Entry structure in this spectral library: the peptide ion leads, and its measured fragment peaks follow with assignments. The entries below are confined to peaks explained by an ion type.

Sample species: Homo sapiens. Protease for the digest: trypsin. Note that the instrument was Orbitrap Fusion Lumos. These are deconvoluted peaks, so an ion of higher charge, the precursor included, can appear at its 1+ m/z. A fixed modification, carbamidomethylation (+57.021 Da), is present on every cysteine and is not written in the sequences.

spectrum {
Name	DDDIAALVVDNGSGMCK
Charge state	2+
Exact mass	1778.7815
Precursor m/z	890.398
# M/Z	height	label
129.102	0.02	y1-H2O
231.061	0.06	b2
289.133	0.02	y2-H2O
300.153	0.03	int DIA
307.143	0.08	y2
346.087	0.47	b3
371.191	0.03	int DIAA
431.177	0.04	a4
438.182	0.03	y3
459.171	0.10	b4
495.204	0.09	y4
502.216	0.03	a5
530.208	0.17	b5
582.238	0.04	y5
583.238	0.05	b6-H2O
601.245	0.27	b6
639.256	0.05	y6
686.332	0.04	a7
714.330	0.18	b7
753.298	0.21	y7
813.398	0.04	b8
868.328	0.54	y8
950.372	0.03	y9-NH3
967.395	1.00	y9
1066.463	0.91	y10
1179.546	0.51	y11
1233.548	0.03	y12-NH3
1250.582	0.49	y12
1321.619	0.51	y13
}
Confidence: firm, 99%